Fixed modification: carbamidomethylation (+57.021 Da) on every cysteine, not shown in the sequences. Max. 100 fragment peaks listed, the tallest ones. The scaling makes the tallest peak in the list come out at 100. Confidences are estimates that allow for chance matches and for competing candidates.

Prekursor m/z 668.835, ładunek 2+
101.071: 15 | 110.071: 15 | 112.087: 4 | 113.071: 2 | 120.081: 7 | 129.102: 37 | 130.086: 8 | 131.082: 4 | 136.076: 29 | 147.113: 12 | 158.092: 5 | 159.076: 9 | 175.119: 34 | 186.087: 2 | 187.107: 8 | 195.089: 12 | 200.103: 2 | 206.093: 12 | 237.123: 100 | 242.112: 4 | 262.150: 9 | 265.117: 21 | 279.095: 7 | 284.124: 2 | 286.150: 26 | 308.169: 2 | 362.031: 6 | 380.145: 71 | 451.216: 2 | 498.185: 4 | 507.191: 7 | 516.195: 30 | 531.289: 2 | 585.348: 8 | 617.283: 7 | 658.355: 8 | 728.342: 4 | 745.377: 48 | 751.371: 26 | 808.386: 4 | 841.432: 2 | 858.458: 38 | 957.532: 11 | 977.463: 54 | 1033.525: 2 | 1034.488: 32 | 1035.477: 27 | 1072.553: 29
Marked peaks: y1 +K (147.113); y5 (585.348); y6 +C (745.377); y7 +I (858.458); y8 +V (957.532); y9 +D (1072.553); b2 +TY (265.117); b3 +D (380.145); y1-H2O (129.102); y1-NH3 (130.086); y6-NH3 (728.342); y7-NH3 (841.432); a2 (237.123); int. AN-CO (158.092); int. AN (186.087); int. YD (279.095); imm(R-NH3) (112.087); imm(Y) (136.076)
Likeliest peptide: TYDVICANRPK
Match probability: 99%
Modified residues: only the fixed ones; Formula: C57H93N17O18S; Calculated monoisotopic mass: 1335.6605 Da; Explained intensity: 54%; Backbone bonds with an ion: 6 of 10; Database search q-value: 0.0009; Observed mass: 1335.655 Da

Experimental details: Organism: Arabidopsis thaliana. The sample: strain: Col-0; material: roots; treatment: naphthyl acetic acid; dose: 5 µM; time: 3 days after treatment (17 days growth); medium: 0.3x Murashige and Skoog, 1% sucrose, liquid; extract: anti-GFP co-immunoprecipitation of crosslinked microsomes. The digesting enzyme was trypsin. The peptides were measured on Q Exactive.